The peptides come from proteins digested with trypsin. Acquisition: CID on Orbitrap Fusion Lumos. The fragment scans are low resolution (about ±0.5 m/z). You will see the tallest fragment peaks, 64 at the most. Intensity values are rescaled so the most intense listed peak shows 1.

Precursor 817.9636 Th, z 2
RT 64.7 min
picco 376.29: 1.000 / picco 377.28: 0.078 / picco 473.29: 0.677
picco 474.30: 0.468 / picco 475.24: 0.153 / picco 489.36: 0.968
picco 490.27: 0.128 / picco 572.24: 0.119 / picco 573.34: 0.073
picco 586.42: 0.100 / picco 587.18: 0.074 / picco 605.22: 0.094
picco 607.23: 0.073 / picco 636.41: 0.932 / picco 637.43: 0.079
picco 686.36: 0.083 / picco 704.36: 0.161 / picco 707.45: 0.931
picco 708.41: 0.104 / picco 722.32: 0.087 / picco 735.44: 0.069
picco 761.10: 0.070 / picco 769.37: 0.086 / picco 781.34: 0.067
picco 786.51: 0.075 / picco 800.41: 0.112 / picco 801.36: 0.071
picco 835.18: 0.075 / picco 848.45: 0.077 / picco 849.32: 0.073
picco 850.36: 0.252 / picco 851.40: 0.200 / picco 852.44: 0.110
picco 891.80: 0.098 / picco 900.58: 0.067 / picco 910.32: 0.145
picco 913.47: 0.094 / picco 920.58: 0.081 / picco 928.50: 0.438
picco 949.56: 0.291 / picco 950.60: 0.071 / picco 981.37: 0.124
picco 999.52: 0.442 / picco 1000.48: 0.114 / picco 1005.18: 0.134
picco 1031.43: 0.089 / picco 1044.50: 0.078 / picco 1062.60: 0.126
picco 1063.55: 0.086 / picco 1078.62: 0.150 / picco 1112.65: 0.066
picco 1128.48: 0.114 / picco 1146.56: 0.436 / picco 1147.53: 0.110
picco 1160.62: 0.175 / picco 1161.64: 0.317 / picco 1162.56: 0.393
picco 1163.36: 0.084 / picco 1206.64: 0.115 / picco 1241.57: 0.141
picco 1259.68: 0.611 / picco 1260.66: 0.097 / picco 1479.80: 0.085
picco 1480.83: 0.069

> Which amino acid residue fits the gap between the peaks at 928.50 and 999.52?
A difference of 71.02 is observed; it matches alanine (A), residue mass 71.04.

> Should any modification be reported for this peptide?
Yes, it has a TMT 6/10/11-plex tag on K12.

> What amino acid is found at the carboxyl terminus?
Lysine (K)

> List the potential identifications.
VESLQEEIAFLK(tmt), 99%

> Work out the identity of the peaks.
376.29 [y1], 377.28 [y1 13C], 489.36 [y2], 490.27 [y2 13C], 636.41 [y3], 637.43 [y3 13C], 686.36 [b6], 704.36 [y10²⁺], 707.45 [y4], 708.41 [y4 13C], 900.58 [a8], 928.50 [b8], 949.56 [y6], 950.60 [y6 13C], 999.52 [b9], 1000.48 [b9 13C], 1078.62 [y7], 1128.48 [b10-H2O], 1146.56 [b10], 1147.53 [b10 13C], 1206.64 [y8], 1241.57 [b11-H2O], 1259.68 [b11], 1260.66 [b11 13C]